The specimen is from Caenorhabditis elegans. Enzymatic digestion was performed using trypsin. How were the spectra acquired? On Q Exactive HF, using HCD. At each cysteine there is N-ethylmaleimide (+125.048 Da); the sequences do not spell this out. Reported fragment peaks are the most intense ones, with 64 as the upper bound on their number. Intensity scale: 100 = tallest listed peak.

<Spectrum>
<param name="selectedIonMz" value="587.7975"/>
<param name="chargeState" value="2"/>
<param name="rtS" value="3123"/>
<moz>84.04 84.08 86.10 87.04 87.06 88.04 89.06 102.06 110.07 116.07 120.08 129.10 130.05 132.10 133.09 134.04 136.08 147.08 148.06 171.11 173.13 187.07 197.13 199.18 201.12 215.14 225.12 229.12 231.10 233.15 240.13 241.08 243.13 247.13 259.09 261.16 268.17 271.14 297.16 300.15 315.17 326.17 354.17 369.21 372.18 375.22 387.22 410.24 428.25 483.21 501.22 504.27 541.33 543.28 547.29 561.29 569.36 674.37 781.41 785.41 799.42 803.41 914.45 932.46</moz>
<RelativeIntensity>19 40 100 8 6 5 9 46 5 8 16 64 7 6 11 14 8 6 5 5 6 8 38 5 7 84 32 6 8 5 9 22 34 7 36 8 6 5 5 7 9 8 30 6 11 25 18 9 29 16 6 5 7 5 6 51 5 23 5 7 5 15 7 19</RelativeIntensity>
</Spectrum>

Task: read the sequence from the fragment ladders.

Since the precursor at m/z 587.7975 has charge 2+, its neutral mass is 1173.580 Da.

In the y series, reading runs from the C-terminus and begins at water plus a proton (19.018):
y1 134.04: +115.02 = D
y2 247.13: +113.09 = L/I
y3 375.22: +128.09 = K
y4 504.27: +129.05 = E
y5 561.29: +57.02 = G
y6 674.37: +113.08 = L/I
y7 803.41: +129.04 = E
y8 932.46: +129.05 = E
From the last y ion to the whole peptide (MH+): 242.13 = a gap, perhaps E + L/I, or K + N

b-ion ladder, read starting at the N-terminus, from a single proton (1.007):
b2 243.13: +242.12 = a gap, perhaps E + L/I, or K + N
b3 372.18: +129.05 = E
b4 501.22: +129.04 = E

From these steps alone: <242.12>EELGEKLD. Read L as L or I.

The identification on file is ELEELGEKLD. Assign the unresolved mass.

242.12 Da is EL, whose residues add up to 242.127.
Peptide mass: 1173.576 Da (calculated).

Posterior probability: 99%
Matched peaks: 84.04 immonium E-H2O, 84.08 immonium K-NH3, 86.10 immonium L/I, 88.04 immonium D, 102.06 a1, 134.04 y1, 171.11 LG internal, 187.07 GE internal, 215.14 a2, 225.12 b2-H2O, 229.12 y2-H2O, 231.10 EE-CO internal, 241.08 EE-H2O internal, 243.13 b2, 247.13 y2, 259.09 EE internal, 297.16 GEK-H2O internal, 300.15 ELG internal, 315.17 GEK internal, 354.17 b3-H2O, 372.18 b3, 375.22 y3, 428.25 LGEK internal, 483.21 b4-H2O, 501.22 b4, 504.27 y4, 543.28 y5-H2O, 561.29 y5, 674.37 y6, 785.41 y7-H2O, 803.41 y7, 914.45 y8-H2O, 932.46 y8